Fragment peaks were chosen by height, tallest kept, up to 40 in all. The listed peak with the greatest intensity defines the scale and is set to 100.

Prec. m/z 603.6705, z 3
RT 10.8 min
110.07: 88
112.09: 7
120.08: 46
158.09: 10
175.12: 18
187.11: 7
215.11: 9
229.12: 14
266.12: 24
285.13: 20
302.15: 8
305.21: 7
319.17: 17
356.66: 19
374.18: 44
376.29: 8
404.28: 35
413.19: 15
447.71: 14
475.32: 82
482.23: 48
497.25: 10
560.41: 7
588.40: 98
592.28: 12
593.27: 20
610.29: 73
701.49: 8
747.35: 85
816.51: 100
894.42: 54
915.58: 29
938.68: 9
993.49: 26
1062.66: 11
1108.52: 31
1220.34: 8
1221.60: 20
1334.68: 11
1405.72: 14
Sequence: (tmtpro)-VALIDVFHQYSGR, 99%
Elemental formula: C77[13C]7H130N20[15N]2O22; Precursor mass error: -0.5 ppm; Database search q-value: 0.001; Organism: Homo sapiens; Order not shown by the fragments: S11-G12
Peak labels: 110.07 is H immonium | 112.09 is R-17 immonium | 120.08 is F immonium | 158.09 is y(1)-17 | 175.12 is y(1) | 215.11 is y(2)-17 | 229.12 is internal ID | 266.12 is internal HQ | 285.13 is internal FH | 302.15 is y(3)-17 | 305.21 is whole tag | 319.17 is y(3) | 374.18 is y(6)^2+ | 376.29 is a(1) | 404.28 is b(1) | 413.19 is internal FHQ | 447.71 is y(7)^2+ | 475.32 is b(2) | 482.23 is y(4) | 497.25 is y(8)^2+ | 560.41 is a(3) | 588.40 is b(3) | 592.28 is y(5)-18 | 593.27 is y(5)-17 | 610.29 is y(5) | 701.49 is b(4) | 747.35 is y(6) | 816.51 is b(5) | 894.42 is y(7) | 915.58 is b(6) | 993.49 is y(8) | 1062.66 is b(7) | 1108.52 is y(9) | 1221.60 is y(10) | 1334.68 is y(11) | 1405.72 is y(12)

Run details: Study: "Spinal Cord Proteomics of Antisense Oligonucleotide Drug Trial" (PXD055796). Species of origin: Homo sapiens. Sample details: run type: fraction series; material: spinal cord tissue; extract: high-pH reversed-phase peptide fraction; fraction: 28. Proteolysis was carried out with trypsin. Acquired on Orbitrap Astral with HCD.